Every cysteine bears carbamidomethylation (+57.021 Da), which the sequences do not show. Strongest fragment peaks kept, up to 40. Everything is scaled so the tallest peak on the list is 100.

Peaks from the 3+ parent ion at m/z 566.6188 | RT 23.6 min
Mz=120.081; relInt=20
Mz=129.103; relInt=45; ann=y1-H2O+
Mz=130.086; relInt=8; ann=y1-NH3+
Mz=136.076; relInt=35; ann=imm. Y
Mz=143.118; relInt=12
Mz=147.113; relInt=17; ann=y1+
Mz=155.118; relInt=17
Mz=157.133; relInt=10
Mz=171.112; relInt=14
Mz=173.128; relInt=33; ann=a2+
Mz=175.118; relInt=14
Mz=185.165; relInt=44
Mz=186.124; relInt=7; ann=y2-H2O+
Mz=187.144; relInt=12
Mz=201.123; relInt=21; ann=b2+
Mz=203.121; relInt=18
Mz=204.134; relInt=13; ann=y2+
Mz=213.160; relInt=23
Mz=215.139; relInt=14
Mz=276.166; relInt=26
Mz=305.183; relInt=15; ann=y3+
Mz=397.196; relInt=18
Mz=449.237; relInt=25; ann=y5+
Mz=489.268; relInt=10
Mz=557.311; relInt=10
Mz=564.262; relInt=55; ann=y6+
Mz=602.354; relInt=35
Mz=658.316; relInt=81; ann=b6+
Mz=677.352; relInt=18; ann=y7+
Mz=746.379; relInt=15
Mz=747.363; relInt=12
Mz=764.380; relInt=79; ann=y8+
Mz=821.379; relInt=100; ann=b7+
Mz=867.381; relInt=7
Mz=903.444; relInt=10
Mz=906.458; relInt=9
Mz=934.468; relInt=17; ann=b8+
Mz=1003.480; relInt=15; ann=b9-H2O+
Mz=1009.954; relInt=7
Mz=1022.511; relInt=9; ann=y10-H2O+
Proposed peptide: TVREGDYISIDGSTGK
How sure: 99%
Other possibilities: none
Elemental formula: C71H116N20O28
Calculated monoisotopic mass: 1696.8268 Da
Mass error: +4.6 ppm
Bonds covered: 10 of 15
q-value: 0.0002
Source protein: Pyruvate, phosphate dikinase (ppdK, B0MAG9)
Species: Anaerostipes caccae
Measured neutral mass: 1696.835 Da
Stretches of unproven order: T1-V2, R3-D6, G12-S13

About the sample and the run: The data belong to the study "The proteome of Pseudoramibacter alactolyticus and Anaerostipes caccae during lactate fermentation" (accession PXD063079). Species in the dataset: Anaerostipes caccae and Pseudoramibacter alactolyticus. Sample conditions: material: cells; time: mid-exponential phase. Digest: trypsin. For these measurements the instrument was Q Exactive and fragmentation was done by HCD.